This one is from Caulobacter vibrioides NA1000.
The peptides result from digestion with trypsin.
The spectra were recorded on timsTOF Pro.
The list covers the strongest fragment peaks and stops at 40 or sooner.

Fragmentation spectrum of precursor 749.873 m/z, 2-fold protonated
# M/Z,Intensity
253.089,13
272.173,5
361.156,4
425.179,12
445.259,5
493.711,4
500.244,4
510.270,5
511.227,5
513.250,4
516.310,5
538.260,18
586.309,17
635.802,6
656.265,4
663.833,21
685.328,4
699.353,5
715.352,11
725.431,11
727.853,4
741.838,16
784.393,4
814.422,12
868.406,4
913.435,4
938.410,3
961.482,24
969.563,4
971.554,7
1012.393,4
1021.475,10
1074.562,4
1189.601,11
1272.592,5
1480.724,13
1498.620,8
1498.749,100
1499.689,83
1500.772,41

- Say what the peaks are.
  272.173 (y2), 586.309 (y4), 715.352 (y5), 814.422 (y6), 961.482 (y7), 1074.562 (y8), 1189.601 (y9), 663.833 (y10 2+), 699.353 (y11 2+), 425.179 (b4), 538.260 (b5), 685.328 (b6), 784.393 (b7), 913.435 (b8), 510.270 (a5), 1498.749 (precursor)

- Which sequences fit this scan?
  TAHDIFVEWQPR (near certain)

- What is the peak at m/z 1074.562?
  m/z 1074.562 is identified as y8, representing the last 8 residues (IFVEWQPR), charge 1+.

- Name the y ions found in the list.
  y2, y4, y5, y6, y7, y8, y9, y10 and y11.

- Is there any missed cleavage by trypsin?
  Zero missed sites.